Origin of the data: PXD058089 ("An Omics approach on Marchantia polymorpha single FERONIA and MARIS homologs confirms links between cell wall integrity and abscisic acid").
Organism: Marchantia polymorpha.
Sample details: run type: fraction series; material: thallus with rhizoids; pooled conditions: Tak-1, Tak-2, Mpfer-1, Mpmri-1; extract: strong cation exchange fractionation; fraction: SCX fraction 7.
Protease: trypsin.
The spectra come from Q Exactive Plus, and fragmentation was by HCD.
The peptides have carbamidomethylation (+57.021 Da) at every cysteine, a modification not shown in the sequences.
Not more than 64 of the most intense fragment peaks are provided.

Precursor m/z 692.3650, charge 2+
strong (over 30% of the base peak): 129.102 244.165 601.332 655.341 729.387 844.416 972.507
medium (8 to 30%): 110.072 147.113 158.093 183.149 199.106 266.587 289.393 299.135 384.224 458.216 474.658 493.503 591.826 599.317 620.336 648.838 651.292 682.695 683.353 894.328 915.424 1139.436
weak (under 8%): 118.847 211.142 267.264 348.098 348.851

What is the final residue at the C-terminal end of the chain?
R = arginine.

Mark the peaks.
729.387 y6 | 844.416 y7 +D | 972.507 y8 +K | 591.826 y10^2 +PI | 620.336 y11^2 +G | 299.135 b4 | 655.341 b7 +IKD | 158.093 y1-NH3 | 683.353 prec-H2O^2 | 183.149 int(PI-CO) | 211.142 int(PI)

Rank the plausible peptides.
SGGPIKDPELQSR, almost certain

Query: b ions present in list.
b4 and b7.

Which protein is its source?
ACT domain-containing protein (AXG93_1163s1170, A0A176VXT0), residues 192 to 204.